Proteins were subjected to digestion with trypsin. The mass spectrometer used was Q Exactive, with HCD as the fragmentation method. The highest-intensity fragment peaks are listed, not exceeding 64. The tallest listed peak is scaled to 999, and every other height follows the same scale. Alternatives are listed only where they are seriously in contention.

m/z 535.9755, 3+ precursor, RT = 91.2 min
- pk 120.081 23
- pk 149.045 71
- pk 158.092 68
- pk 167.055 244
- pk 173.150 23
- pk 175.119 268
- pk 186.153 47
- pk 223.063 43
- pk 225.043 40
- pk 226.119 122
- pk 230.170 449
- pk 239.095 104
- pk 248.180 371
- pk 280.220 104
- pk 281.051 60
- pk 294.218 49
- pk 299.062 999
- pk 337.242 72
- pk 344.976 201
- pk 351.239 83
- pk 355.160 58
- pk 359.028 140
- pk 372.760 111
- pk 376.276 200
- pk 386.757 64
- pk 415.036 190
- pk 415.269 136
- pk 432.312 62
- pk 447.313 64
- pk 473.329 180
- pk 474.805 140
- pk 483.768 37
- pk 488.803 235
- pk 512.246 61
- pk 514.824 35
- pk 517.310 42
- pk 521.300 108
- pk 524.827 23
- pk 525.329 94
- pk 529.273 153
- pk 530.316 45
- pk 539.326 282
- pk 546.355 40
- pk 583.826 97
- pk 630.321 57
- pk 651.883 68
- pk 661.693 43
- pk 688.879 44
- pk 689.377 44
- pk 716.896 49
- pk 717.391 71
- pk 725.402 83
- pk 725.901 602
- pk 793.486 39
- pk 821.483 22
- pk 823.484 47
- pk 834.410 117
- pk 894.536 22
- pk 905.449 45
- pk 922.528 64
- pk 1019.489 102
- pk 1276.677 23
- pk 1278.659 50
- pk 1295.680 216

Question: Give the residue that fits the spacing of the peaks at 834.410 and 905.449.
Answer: Observed difference: 71.039. Matching residue: alanine (A). Residue mass: 71.037.

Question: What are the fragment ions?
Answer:
175.12 y1 +R
529.27 y4 +PQE
630.32 y5 +T
834.41 y7 +GF
905.45 y8 +A
1019.49 y9 +N
294.22 b1^2 +[TMT6plex]-K[TMT6plex]
351.24 b2^2 +N
386.76 b3^2 +A
415.27 b4^2 +G
488.80 b5^2 +F
539.33 b6^2 +T
651.88 b8^2 +PQ
158.09 y1-NH3
512.25 y4-NH3
530.32 b6-H2O^2
355.16 PQE internal
120.08 imm. F
230.17 tag ion

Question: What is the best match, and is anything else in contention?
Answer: [TMT6plex]-K[TMT6plex]NAGFTPQER
ID confidence: 0.99
Runners-up: none close

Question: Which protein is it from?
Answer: DNA repair nuclease/redox regulator APEX1 (APEX1, P27695), residues 228 to 237.